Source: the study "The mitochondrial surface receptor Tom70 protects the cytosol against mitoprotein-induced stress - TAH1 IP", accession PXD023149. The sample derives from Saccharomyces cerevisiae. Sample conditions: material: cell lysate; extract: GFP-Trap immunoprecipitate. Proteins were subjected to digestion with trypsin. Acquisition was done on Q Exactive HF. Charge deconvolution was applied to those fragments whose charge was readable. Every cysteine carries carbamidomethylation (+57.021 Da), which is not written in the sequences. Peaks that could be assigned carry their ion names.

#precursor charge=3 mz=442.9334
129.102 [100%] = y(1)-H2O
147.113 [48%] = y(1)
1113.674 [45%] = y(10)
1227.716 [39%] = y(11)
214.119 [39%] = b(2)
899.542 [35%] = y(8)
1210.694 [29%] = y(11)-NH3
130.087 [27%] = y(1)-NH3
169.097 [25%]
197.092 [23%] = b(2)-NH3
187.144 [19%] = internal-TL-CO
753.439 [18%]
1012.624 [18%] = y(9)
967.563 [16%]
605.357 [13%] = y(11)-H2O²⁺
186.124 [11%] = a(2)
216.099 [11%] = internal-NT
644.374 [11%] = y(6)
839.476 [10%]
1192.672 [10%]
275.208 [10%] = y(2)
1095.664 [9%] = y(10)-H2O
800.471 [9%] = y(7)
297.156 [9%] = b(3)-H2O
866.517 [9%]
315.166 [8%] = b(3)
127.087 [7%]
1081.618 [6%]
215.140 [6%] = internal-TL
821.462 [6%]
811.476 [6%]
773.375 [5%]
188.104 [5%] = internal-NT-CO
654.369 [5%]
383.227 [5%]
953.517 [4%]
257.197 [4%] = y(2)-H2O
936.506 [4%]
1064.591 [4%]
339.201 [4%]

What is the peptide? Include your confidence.
#1 VNTLVRPNGTKK | 99%

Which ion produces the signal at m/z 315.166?
You are looking at b(3) at m/z 315.166, which corresponds to the first 3 residues (VNT), charge 1+.

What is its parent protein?
Large ribosomal subunit protein uL23 (RPL25, P04456), residues 110 to 121.

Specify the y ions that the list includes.
y1, y2, y6, y7, y8, y9, y10 and y11.